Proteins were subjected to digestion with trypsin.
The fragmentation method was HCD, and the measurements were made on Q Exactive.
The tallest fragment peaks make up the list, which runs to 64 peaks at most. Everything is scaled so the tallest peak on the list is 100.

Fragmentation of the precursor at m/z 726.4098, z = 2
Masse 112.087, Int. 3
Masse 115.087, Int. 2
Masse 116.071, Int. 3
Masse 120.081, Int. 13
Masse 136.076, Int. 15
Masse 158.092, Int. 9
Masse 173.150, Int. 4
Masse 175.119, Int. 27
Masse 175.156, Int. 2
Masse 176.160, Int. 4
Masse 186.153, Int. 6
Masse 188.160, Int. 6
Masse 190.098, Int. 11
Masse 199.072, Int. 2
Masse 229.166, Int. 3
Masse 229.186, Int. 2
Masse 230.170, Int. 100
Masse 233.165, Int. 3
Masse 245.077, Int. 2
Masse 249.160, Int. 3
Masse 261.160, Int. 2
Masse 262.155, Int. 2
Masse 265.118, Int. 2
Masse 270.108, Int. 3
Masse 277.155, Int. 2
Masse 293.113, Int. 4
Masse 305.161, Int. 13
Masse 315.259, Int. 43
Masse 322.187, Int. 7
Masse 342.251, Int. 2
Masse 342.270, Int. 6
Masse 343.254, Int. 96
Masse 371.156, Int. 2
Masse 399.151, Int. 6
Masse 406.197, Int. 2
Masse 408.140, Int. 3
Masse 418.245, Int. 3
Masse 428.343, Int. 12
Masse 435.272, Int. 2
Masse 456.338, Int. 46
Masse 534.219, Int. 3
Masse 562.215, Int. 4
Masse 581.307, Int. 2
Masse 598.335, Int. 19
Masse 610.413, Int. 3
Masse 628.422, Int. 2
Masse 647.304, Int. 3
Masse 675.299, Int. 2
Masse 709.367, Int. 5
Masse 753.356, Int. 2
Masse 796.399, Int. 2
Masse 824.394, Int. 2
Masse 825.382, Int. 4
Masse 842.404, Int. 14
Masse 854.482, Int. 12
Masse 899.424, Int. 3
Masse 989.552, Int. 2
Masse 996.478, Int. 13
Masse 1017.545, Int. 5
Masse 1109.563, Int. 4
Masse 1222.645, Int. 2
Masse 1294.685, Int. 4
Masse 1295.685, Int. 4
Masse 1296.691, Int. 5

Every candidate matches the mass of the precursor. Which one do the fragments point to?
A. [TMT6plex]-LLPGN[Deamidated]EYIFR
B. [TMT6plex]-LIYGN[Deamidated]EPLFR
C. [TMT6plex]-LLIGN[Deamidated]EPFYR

Pick A, [TMT6plex]-LLPGN[Deamidated]EYIFR. Ion types: b and y; matched: 13 for A, 8 for B and 5 for C.

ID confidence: very strong, 98%
Annotated peaks:
112.087: R-17 immonium
120.081: F immonium
136.076: Y immonium
158.092: y1-17
175.119: y1
230.170: tag ion
233.165: int IF-28
245.077: int N[Deamidated]E
249.160: int YI-28
261.160: int IF
265.118: int EY-28
270.108: int PGN[Deamidated]
277.155: int YI
293.113: int EY
305.161: y2-17
315.259: a1
322.187: y2
343.254: b1
399.151: int PGN[Deamidated]E
406.197: int EYI
408.140: int N[Deamidated]EY
418.245: y3-17
428.343: a2
435.272: y3
456.338: b2
562.215: int PGN[Deamidated]EY
581.307: y4-17
598.335: y4
610.413: b4
675.299: int PGN[Deamidated]EYI
709.367: y5-18
824.394: y6-18
825.382: y6-17
842.404: y6
854.482: b6
899.424: y7
989.552: a7
996.478: y8
1017.545: b7
1109.563: y9